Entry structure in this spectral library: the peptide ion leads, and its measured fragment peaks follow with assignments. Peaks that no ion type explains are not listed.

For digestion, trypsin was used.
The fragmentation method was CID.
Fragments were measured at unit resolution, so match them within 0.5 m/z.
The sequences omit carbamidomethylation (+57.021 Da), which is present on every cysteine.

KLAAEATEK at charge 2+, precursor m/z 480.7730
719.36: 100 (y_7)
832.41: 76 (y_8)
833.39: 31 (y_8 isotope)
720.35: 27 (y_7 isotope)
648.33: 19 (y_6)
814.42: 13 (b_8)
577.20: 7 (y_5)
701.35: 6 (y_7-H2O)
225.20: 5 (b_2-NH3)
649.32: 5 (y_6 isotope)
242.19: 5 (b_2)
796.42: 4 (b_8-H2O)
685.39: 3 (b_7)
513.28: 3 (b_5)
296.33: 3 (b_3-NH3)
258.17: 3 (y_2-H2O)
667.44: 3 (b_7-H2O)
224.23: 3 (b_2-H2O)
Match probability: 0.99

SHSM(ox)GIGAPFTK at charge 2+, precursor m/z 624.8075
1024.48: 100 (y_10)
492.27: 98 (y_4)
225.12: 48 (b_2)
757.36: 45 (b_8)
937.48: 43 (y_9)
1025.48: 38 (y_10 isotope)
790.48: 33 (y_8)
493.28: 23 (y_4 isotope)
938.48: 22 (y_9 isotope)
294.16: 22 (b_3-H2O)
739.25: 17 (b_8-H2O)
474.27: 16 (y_4-H2O)
1006.54: 13 (y_10-H2O)
758.33: 12 (b_8 isotope)
791.47: 10 (y_8 isotope)
248.21: 10 (y_2)
1001.42: 9 (b_10)
733.45: 9 (y_7)
312.27: 8 (b_3)
395.25: 8 (y_3)
620.34: 7 (y_6)
208.07: 6 (b_2-NH3)
459.09: 6 (b_4)
686.30: 6 (b_7)
Match probability: 0.99

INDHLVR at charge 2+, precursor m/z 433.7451
639.36: 100 (y_5)
262.72: 81 (y_4 2+)
524.31: 75 (y_4)
753.40: 48 (y_6)
274.20: 45 (y_2)
175.12: 25 (y_1)
640.36: 23 (y_5 isotope)
593.27: 19 (b_5)
692.32: 19 (b_6)
343.05: 17 (b_3)
228.11: 14 (b_2)
754.44: 14 (y_6 isotope)
525.31: 13 (y_4 isotope)
480.21: 13 (b_4)
387.34: 13 (y_3)
Match probability: 0.99

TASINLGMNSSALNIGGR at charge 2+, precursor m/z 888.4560
1129.60: 100 (b_12-H2O)
1176.63: 67 (y_12)
1130.58: 56 (b_12-H2O isotope)
988.55: 40 (y_10)
1177.76: 29 (y_12 isotope)
629.40: 28 (y_6)
1242.65: 27 (b_13-H2O)
1403.70: 25 (y_14)
516.24: 24 (y_5)
1119.63: 21 (y_11)
1243.70: 19 (b_13-H2O isotope)
700.59: 17 (y_7)
1289.71: 15 (y_13)
989.54: 14 (b_10)
1404.79: 13 (y_14 isotope)
971.61: 10 (y_10-NH3 or b_10-H2O)
355.31: 9 (b_4-H2O)
289.38: 9 (y_3)
1290.80: 9 (y_13 isotope)
1487.86: 8 (b_15)
Match probability: 0.99